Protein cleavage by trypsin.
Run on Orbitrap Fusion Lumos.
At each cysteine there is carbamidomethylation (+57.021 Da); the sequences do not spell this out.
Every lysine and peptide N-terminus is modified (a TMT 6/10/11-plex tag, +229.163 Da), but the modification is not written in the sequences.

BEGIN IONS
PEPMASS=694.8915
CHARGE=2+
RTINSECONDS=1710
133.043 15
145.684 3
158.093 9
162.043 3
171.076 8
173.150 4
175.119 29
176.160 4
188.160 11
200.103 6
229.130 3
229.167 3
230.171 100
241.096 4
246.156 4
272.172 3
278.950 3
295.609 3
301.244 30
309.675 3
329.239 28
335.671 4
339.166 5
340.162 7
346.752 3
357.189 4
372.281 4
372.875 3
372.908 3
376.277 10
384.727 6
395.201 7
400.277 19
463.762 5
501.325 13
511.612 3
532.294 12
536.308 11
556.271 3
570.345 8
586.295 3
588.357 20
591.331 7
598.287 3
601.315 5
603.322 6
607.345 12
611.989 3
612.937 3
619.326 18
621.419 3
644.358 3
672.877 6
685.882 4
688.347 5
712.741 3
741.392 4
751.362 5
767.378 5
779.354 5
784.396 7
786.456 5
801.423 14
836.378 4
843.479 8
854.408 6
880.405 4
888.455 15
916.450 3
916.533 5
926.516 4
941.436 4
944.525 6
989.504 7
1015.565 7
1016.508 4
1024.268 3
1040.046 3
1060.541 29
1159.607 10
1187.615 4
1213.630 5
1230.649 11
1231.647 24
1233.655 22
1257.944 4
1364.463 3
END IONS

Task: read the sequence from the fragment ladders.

Precursor (2+) at m/z 694.8915: neutral mass 1387.768 Da.

y ladder, starting at 19.018 for water plus a proton, read from the C-terminus:
y1 175.119: +156.101 = R
y2 246.156: +71.037 = A
y ion 603.322: +357.166 = a gap (residues unknown)
y ion 801.423: +198.101 = possibly P + T
y ion 888.455: +87.032 = S
y ion 989.504: +101.049 = T
y ion 1060.541: +71.037 = A
Mass difference, last y ion to MH+: 328.23 = V with the terminal +229.16

The b ladder begins at 1.007 (a proton) and is read from the N-terminus:
b1 329.239: +328.232 = V with the terminal +229.16
b2 400.277: +71.038 = A
b3 501.325: +101.048 = T
b4 588.357: +87.032 = S
b6 786.456: +198.099 = possibly P + T
b7 843.479: +57.023 = G
b8 944.525: +101.046 = T
b9 1015.565: +71.040 = A
From the last b ion up to MH+ less water: 355.20 = a gap (residues unknown)

The complement of y 246.156 lies 128.06 from b 1015.565: Q

Together the steps give VATS<198.099>GTAQAR, with each open stretch written as its mass.

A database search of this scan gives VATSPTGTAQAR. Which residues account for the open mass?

198.099 = PT (calculated 198.100)
The whole peptide comes to 1387.762 Da, against 1387.768 measured.

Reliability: very high
Interpreted peaks: y1-NH3 (158.093), y1 (175.119), y2-NH3 (229.130), tag ion (230.171), y2 (246.156), a1 (301.244), b1 (329.239), y3-NH3 (357.189), a2 (372.281), b2 (400.277), b3 (501.325), internal PTGTAQ (556.271), b4-H2O (570.345), y6-NH3 (586.295), b4 (588.357), y6 (603.322), parent-H2O++ (685.882), y8-NH3 (784.396), b6 (786.456), y8 (801.423), b7 (843.479), y9 (888.455), a8 (916.533), b8-H2O (926.516), b8 (944.525), y10 (989.504), b9 (1015.565), y11 (1060.541)